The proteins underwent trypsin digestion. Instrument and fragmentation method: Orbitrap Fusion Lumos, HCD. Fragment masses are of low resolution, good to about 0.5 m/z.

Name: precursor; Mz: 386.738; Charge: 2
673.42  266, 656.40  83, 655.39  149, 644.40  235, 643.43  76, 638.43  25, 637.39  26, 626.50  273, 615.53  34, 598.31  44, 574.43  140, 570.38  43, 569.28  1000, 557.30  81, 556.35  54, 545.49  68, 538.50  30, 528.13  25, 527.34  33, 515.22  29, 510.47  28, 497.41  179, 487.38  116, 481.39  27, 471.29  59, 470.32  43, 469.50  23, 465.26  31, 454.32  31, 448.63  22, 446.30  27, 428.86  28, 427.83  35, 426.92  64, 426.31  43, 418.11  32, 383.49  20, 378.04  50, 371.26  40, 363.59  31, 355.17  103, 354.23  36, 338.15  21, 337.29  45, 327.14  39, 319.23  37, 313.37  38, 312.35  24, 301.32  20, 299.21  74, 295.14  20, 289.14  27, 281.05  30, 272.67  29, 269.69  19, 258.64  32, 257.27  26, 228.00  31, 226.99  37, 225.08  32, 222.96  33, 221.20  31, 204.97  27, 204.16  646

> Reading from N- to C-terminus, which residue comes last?
Lysine, K.

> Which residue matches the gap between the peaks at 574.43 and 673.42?
A residue mass of 99.07, that of valine (V), matches the observed gap of 98.99.

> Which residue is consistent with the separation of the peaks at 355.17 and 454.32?
Observed difference: 99.15. Matching residue: valine (V). Residue mass: 99.07.

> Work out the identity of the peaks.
{"y2 +GK": 204.16, "y3 +D": 319.23, "y5 +RV": 574.43, "y6 +V": 673.42, "b3 +VVR": 355.17, "b4 +V": 454.32, "b5 +D": 569.28, "b6 +G": 626.50, "y5-18": 556.35, "y5-17": 557.30, "y6-18": 655.39, "b5+i": 570.38, "y6-18+i": 656.40}

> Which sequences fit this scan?
VVRVDGK, 0.99

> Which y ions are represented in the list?
y2, y3, y5 and y6.

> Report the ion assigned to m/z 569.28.
For m/z 569.28, the assignment is b5: the first 5 residues (VVRVD), charge 1+.